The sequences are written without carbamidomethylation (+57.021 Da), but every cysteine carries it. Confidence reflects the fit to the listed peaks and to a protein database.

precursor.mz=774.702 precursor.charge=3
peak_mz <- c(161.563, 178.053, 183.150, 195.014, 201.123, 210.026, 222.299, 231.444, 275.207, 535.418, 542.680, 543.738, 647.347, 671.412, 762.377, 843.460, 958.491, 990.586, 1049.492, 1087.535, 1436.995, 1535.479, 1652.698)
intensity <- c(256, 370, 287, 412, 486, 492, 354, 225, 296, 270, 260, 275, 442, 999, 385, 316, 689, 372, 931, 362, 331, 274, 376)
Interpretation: YREVVDGTEWEDGDPLGEKK (confidence 0.90)
Formula: C101H152N26O37; Theoretical neutral mass: 2321.0812 Da; Share of listed intensity explained: 47%; Cleavages seen: 8 of 19; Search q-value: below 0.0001; Species: Leishmania tarentolae; Order taken from the database: Y1-V5, G7-E9, G13-D14, P15-E18
Peaks accounted for:
ion	m/z
y2	275.207
b5	647.347
y6	671.412
b6	762.377
y8	843.460
y9	958.491
b9	1049.492
y10	1087.535

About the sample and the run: Species in the dataset: Leishmania tarentolae and Trypanosoma cruzi cruzi. Protease used: trypsin. The measurements used Q Exactive as the mass spectrometer and HCD for fragmentation.